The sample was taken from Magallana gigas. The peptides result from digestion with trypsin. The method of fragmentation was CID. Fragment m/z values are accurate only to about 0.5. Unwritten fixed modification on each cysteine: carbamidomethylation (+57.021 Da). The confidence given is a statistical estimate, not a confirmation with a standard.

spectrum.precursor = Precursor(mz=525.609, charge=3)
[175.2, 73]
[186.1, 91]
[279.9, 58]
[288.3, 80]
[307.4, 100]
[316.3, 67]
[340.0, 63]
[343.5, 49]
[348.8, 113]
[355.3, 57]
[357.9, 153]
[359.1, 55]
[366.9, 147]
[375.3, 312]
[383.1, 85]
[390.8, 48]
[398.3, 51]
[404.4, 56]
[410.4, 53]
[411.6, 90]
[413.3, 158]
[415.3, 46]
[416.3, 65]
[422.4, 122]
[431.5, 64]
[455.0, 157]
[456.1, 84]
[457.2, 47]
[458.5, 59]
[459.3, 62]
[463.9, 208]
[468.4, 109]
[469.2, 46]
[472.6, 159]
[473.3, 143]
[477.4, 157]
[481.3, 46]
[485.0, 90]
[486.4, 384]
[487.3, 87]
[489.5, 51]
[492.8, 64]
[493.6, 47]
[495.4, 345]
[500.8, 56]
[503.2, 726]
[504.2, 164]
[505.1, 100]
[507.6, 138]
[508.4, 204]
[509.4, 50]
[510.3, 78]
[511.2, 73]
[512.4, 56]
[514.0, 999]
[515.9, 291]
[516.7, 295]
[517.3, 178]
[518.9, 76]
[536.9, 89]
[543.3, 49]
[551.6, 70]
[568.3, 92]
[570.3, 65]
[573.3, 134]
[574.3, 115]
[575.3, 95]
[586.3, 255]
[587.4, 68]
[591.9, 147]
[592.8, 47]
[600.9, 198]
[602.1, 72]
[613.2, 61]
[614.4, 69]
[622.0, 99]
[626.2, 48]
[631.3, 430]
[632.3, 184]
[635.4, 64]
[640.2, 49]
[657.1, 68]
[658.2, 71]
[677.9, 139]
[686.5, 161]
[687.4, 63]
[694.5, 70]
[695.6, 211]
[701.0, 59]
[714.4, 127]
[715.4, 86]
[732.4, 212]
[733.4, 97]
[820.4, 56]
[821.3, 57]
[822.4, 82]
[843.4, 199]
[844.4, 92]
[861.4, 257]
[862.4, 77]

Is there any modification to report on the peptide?
None to report.

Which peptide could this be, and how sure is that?
GKEGTIQETQQSLR [99%]

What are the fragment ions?
375.3: y3
503.2: y4
631.3: y5
732.4: y6
861.4: y7
495.4: y8^2
695.6: y12^2
186.1: b2
586.3: b6
714.4: b7
357.9: b7^2
843.4: b8
536.9: b10^2
600.9: b11^2
486.4: y8-H2O^2
568.3: b6-H2O
413.3: b8-H2O^2
463.9: b9-H2O^2
591.9: b11-H2O^2
422.4: b8^2 or y7-H2O^2
504.2: y4 13C
587.4: b6 13C
632.3: y5 13C
733.4: y6 13C
844.4: b8 13C
862.4: y7 13C

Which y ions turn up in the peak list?
y3, y4, y5, y6, y7, y8 and y12.

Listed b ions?
b2, b6, b7, b8, b10 and b11.